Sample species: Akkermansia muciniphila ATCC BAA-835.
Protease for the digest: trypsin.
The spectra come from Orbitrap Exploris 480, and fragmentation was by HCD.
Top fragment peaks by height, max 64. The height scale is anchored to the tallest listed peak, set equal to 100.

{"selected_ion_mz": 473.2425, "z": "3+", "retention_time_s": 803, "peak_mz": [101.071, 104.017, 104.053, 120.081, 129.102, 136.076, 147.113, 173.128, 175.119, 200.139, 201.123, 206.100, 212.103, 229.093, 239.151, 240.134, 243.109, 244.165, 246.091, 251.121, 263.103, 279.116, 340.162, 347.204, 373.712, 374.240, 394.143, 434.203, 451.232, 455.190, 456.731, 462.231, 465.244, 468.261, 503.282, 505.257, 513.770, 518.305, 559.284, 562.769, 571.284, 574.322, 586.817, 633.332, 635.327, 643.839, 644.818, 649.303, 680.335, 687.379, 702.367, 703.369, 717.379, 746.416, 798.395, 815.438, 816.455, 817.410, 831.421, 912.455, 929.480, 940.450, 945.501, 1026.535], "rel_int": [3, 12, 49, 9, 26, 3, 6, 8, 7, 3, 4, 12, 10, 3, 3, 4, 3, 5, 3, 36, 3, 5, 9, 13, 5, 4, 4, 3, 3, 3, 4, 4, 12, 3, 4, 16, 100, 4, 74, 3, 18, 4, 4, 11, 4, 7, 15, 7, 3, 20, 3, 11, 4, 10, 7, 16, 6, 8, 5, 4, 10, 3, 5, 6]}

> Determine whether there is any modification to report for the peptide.
No, none.

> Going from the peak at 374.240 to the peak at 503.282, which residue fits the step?
The interval measures 129.042 and matches glutamate (E), residue mass 129.043.

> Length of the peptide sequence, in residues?
A total of 13 residues.

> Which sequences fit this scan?
MNNIKNEAEGGLK (confidence 99%)

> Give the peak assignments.
147.113 [y1+] | 374.240 [y4+] | 503.282 [y5+] | 574.322 [y6+] | 703.369 [y7+] | 817.410 [y8+] | 945.501 [y9+] | 586.817 [y11++] | 643.839 [y12++] | 246.091 [b2+] | 129.102 [y1-H2O+] | 635.327 [y12-NH3++] | 104.053 [imm. M]
Probably co-isolated: MFDPNQKPDTAR, 3+, precursor 473.90. Ions: 175.119 [y1+] | 279.116 [b2+] | 347.204 [y3+] | 394.143 [b3+] | 462.231 [y4+] | 559.284 [y5+] | 687.379 [y6+] | 815.438 [y7+] | 929.480 [y8+] | 1026.535 [y9+]